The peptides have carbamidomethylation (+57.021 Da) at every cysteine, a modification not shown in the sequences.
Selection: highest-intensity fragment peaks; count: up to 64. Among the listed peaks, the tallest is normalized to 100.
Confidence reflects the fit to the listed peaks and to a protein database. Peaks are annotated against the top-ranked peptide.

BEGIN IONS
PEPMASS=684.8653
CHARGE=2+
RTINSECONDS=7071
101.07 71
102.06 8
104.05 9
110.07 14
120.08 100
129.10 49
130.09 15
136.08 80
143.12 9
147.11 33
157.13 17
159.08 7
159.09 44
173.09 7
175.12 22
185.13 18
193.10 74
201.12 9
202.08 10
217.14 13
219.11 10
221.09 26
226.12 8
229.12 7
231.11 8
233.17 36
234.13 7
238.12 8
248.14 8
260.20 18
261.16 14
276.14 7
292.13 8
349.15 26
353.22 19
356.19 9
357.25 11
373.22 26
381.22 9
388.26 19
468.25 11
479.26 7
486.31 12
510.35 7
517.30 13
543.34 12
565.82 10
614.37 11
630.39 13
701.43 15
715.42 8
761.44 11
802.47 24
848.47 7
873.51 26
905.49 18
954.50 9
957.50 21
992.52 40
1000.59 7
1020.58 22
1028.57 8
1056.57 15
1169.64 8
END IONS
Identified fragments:
y1 +K	147.11
y2 +L	260.20
y4 +GA	388.26
y5 +E	517.30
y6 +L	630.39
y7 +A	701.43
y8 +T	802.47
y9 +A	873.51
y10 +F	1020.58
b2 +GY	221.09
b3 +Q	349.15
y1-H2O	129.10
y1-NH3	130.09
y11-H2O²⁺	565.82
a2	193.10
int AL-CO	157.13
int AT	173.09
int AL	185.13
int FA	219.11
int QF-CO	248.14
int QF	276.14
int YQ	292.13
imm. Q	101.07
imm. E	102.06
imm. F	120.08
imm. Y	136.08
Ranking:
1. GYQFATALEGALK: very strong, 99%
Mods: none
Elemental formula: C63H97N15O19
Precursor mass error: +5.5 ppm
Matched intensity: 58%
Bonds covered: 10 of 12
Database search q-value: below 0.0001
Source protein: Glutamine--fructose-6-phosphate aminotransferase [isomerizing] (GFA1, P53704)
Species: Candida albicans
Order taken from the database: G1-Y2, G10-A11

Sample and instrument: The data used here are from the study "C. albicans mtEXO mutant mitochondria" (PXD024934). The specimen is from Candida albicans. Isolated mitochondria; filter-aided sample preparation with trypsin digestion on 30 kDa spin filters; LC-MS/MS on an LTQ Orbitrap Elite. Experimental condition: material: isolated mitochondria; extract: FASP trypsin digest. Digest: trypsin. Measured on LTQ Orbitrap Elite (HCD).